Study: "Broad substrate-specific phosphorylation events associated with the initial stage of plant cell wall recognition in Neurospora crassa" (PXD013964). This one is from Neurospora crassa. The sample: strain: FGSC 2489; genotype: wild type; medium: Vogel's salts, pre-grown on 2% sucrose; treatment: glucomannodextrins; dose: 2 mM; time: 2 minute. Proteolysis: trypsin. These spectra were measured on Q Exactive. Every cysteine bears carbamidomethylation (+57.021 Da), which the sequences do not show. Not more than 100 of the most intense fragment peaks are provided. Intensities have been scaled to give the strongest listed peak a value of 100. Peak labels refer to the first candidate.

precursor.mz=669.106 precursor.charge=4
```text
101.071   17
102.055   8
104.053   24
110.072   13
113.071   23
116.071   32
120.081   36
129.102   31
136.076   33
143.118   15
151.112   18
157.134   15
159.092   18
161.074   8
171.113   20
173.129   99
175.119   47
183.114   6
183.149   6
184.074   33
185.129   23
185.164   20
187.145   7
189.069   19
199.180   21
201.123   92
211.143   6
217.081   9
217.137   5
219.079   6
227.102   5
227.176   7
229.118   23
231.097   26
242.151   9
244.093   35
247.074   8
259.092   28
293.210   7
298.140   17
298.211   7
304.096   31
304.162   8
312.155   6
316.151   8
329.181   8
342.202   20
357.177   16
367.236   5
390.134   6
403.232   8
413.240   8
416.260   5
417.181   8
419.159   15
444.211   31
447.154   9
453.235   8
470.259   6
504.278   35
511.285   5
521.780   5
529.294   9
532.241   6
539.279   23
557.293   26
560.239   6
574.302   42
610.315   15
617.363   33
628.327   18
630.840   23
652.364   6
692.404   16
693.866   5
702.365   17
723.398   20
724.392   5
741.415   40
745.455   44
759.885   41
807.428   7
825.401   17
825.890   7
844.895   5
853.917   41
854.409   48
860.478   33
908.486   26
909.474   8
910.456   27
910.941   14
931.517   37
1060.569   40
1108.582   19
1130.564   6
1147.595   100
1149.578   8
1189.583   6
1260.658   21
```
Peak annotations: imm Q (101.071), imm E (102.055), imm M (104.053), int. LG-CO (143.118), int. IA-CO (157.134), int. GM-CO (161.074), int. LG (171.113), a2 (173.129), y1 (175.119), b2-H2O (183.114), int. IA (185.129), int. GM (189.069), int. II-CO (199.180), b2 (201.123), int. SE (217.081), int. MD-CO (219.079), int. II (227.176), int. DI (229.118), int. DE[Methyl]-CO (231.097), int. LQ (242.151), int. QD (244.093), int. MD (247.074), int. DE[Methyl] (259.092), int. IIA (298.211), int. GMD (304.096), y2 (304.162), b3-NH3 (312.155), b3 (329.181), int. DII (342.202), int. LQD (357.177), int. MDE[Methyl] (390.134), y3 (403.232), int. DIIA (413.240), int. LGMD (417.181), b4 (444.211), int. GMDE[Methyl] (447.154), int. LQDI (470.259), y4 (504.278), y9-H2O^2 (521.780), a5 (529.294), b5-H2O (539.279), b5 (557.293), y10^2 (574.302), y5 (617.363), y11^2 (630.840), b6-H2O (652.364), y12-NH3^2 (693.866), y12^2 (702.365), b7-H2O (723.398), b7-NH3 (724.392), b7 (741.415), y6 (745.455), y13^2 (759.885), y14^2 (825.401), y15^2 (853.917), y7 (860.478), y16^2 (910.456), y8 (931.517), y9 (1060.569), y10-NH3 (1130.564), y10 (1147.595)
Sequence: SLQDIIAILGMDE[Methyl]LSEADKLTVER
Estimated confidence: 0.80
Alternatives: SLQDIIAILGMD[Methyl]ELSEADKLTVER, 0.05
Same sequence; the site is what is uncertain.
Species: Neurospora crassa
Precursor neutral mass: 2672.395 Da